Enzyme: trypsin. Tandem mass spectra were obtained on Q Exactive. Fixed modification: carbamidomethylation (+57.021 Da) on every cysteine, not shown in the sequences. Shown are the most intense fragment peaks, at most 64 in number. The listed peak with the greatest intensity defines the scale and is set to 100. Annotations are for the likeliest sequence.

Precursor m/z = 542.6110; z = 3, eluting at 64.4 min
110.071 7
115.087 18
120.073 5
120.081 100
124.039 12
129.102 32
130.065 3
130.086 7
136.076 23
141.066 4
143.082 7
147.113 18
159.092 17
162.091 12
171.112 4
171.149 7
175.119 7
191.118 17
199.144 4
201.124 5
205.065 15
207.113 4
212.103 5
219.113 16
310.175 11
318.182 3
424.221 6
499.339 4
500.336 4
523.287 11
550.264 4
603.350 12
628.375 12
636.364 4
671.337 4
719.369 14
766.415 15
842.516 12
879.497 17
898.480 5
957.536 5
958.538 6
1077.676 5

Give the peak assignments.
115.087 (a(2)), 120.081 (Imm-F), 129.102 (y(1)-H2O), 130.086 (y(1)-NH3), 136.076 (Imm-Y), 143.082 (b(2)), 147.113 (y(1)), 310.175 (y(2)), 424.221 (y(3)), 523.287 (y(4)), 636.364 (y(5)), 766.415 (y(6)-NH3), 898.480 (y(7))

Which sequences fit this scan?
- AANDEVKDFIVNYK (99%)